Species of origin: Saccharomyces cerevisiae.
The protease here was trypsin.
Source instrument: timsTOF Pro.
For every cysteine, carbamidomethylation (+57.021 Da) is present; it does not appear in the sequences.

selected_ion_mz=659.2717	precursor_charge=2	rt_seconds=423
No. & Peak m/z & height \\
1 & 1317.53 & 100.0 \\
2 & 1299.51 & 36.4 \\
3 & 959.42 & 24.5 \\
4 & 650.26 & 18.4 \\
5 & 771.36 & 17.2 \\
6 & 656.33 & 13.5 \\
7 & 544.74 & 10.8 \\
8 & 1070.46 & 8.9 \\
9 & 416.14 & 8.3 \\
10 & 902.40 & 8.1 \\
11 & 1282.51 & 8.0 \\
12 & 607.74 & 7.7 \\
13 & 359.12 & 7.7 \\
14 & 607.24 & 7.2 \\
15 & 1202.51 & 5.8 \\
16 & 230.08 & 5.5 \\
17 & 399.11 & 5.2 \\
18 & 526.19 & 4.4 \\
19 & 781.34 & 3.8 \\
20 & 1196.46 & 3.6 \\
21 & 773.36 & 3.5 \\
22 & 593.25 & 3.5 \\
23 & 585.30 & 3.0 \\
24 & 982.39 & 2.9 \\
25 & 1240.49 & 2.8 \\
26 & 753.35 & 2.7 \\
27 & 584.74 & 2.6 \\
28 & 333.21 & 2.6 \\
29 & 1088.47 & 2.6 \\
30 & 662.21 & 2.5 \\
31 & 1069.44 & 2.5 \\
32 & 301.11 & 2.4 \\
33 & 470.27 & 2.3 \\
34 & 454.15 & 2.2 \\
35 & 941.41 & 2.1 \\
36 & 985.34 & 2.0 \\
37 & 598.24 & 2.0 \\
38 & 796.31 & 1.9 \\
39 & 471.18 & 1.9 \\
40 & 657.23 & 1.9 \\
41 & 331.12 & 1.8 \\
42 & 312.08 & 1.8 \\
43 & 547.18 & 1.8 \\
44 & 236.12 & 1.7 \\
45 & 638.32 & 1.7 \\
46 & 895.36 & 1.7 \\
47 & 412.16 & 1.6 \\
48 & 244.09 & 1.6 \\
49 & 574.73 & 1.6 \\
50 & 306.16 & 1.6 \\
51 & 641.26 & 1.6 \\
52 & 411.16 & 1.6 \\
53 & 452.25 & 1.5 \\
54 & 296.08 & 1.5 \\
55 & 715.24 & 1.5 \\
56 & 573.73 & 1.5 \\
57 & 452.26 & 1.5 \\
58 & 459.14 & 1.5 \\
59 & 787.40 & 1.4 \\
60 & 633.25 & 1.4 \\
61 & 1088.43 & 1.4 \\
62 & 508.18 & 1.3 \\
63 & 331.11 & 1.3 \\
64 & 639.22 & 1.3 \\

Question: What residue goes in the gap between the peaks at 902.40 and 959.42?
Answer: The gap is 57.02, which matches glycine (G), residue mass 57.02.

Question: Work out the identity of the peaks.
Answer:
y3 +SVK: 333.21
y4 +H: 470.27
y5 +D: 585.30
y6 +A: 656.33
y7 +D: 771.36
y8 +M: 902.40
y9 +G: 959.42
y10 +E: 1088.47
y10^2: 544.74
y11 +N: 1202.51
b2 +DN: 230.08
b3 +E: 359.12
b4 +G: 416.14
b5 +M: 547.18
b6 +D: 662.21
b9 +ADH: 985.34
y4-18: 452.26
y6-18: 638.32
y7-18: 753.35
y9-18: 941.41
y10-18: 1070.46
y11-17^2: 593.25
b4-17: 399.11
b7-18: 715.24
a3: 331.12
precursor-18^2: 650.26
precursor: 1317.53
int. NE: 244.09
int. ADHS: 411.16

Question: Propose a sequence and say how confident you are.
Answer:
1. DNEGMDADHSVK (prob. 99%)

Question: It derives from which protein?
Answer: Suppressor of lethality of KEX2 GAS1 double null mutant protein 1 (SKG1, P36169), residues 289 to 300.